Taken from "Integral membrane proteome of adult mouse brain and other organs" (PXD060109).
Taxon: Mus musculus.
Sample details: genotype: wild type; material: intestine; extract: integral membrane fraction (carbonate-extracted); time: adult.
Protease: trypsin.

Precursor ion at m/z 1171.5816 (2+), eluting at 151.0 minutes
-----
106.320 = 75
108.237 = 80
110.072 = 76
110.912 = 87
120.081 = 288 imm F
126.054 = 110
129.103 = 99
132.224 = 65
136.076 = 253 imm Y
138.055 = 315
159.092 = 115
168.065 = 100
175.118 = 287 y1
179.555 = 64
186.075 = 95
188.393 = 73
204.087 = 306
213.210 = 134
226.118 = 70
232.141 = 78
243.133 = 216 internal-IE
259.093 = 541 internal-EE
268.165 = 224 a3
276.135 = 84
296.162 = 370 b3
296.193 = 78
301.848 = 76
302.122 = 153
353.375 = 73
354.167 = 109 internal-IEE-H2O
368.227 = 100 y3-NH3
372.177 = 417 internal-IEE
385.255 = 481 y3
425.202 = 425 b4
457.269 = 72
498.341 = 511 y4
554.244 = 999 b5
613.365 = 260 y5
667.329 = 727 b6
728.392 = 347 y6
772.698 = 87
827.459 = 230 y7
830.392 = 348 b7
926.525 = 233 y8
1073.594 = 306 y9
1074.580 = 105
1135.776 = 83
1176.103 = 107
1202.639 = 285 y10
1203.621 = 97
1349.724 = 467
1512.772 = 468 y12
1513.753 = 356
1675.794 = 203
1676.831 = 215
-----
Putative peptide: [Gln->pyro-Glu]-QAIEELYYFEFVVDDLPIR (prob. 0.99)
Modifications: cyclisation to pyroglutamate on the N-terminus
Elemental formula: C112H160N22O33
Monoisotopic mass: 2341.1518 Da
Precursor mass error: -1.4 ppm
Cleavages seen: 14 of 18
Protein match: Transmembrane 9 superfamily member 1 (Tm9sf1, Q9DBU0)
Species: Mus musculus
Observed mass: 2341.149 Da
Residues whose order the peaks leave open: Q1-I3, Y8-F9, P17-I18